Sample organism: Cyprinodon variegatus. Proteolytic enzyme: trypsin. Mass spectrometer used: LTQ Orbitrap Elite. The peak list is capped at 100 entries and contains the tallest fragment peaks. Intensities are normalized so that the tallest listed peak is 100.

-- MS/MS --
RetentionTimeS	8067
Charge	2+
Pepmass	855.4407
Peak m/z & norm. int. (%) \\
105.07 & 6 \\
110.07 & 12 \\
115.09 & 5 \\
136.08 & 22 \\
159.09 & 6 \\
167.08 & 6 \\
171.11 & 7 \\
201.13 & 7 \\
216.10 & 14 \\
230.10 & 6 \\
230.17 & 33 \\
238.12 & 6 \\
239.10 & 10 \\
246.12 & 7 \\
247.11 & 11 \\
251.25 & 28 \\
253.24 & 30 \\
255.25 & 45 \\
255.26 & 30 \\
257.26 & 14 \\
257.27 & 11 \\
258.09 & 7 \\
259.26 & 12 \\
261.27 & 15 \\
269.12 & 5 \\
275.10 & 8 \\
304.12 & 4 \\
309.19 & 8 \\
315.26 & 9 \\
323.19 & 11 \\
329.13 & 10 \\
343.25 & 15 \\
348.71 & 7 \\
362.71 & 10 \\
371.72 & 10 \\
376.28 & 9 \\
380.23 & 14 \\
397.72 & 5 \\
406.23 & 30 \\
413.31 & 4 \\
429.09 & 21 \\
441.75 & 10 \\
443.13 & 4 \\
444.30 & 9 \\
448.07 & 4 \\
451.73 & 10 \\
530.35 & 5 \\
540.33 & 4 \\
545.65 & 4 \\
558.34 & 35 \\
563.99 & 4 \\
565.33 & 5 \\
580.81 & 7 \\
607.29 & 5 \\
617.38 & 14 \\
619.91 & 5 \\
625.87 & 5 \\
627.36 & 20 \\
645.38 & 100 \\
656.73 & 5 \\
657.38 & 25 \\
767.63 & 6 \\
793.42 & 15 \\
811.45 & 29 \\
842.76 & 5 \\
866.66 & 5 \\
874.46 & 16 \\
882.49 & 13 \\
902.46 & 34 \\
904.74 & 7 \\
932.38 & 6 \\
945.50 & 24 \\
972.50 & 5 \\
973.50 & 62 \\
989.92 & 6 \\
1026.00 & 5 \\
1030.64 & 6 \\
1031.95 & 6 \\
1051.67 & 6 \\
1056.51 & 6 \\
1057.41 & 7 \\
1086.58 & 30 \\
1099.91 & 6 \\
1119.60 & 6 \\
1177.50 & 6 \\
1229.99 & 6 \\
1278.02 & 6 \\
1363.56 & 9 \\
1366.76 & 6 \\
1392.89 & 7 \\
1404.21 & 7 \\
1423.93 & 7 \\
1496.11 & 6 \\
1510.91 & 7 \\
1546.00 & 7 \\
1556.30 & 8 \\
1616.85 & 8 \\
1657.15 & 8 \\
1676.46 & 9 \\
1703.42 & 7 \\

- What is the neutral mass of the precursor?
  Computed: 1708.867 Da. Method: (m/z − 1.00728) × 2.

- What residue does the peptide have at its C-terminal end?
  Glycine (G)

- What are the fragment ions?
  {"239.10": "y2", "343.25": "b1", "444.30": "b2", "558.34": "b3", "645.38": "b4", "902.46": "b6", "973.50": "b7", "1086.58": "b8", "540.33": "b3-H2O", "627.36": "b4-H2O", "315.26": "a1", "530.35": "a3", "617.38": "a4", "874.46": "a6", "945.50": "a7", "329.13": "int PC[Carbamidomethyl]A", "136.08": "imm(Y)", "230.17": "intact tag"}

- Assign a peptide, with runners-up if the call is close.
  [TMT6plex]-LTNSPC[Carbamidomethyl]ALVASQYG
Posterior probability: 0.99

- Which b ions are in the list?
  b1, b2, b3, b4, b6, b7 and b8.